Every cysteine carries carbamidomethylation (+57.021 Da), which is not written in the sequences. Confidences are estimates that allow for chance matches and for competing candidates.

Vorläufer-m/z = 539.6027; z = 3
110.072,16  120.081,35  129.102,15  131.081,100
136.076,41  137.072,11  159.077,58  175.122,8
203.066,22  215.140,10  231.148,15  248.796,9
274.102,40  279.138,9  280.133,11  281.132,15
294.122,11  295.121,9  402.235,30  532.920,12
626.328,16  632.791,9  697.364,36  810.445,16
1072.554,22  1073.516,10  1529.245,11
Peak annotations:
imm(H) 110.072
imm(F) 120.081
y1-18 129.102
a2 131.081
b2 159.077
internal SD 203.066
internal ASD 274.102
y4 402.235
y6 626.328
y7 697.364
y8 810.445
y10 1072.554
Interpretation: SASDAIDFIASHPSAK (90%)
Modified residues: none
Monoisotopic mass: 1615.7842 Da
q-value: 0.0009
Taxon: Physcomitrium patens
Observed mass: 1615.786 Da
Order not fixed by the main ion series: S1-A2, S3-I6, D7-F8, S11-H12, P13-K16

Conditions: The sample originates from Physcomitrium patens. The study asks how loss of the plastid/mitochondrial glutathione reductase GR1 affects the moss proteome and redox balance. Wild-type background (redox sensor line) and gr1 knockout protonema were metabolically labelled with 15N and mixed, under low light or after 1 h of high light, with one label swap per light condition. Sample details: material: protonema; treatment: high light; time: 1 h; mixed genotypes: wild type background (plastid roGFP2 sensor line) and gr1 knockout. Digestion protease: trypsin. Tandem mass spectra were obtained on Q Exactive by means of HCD fragmentation.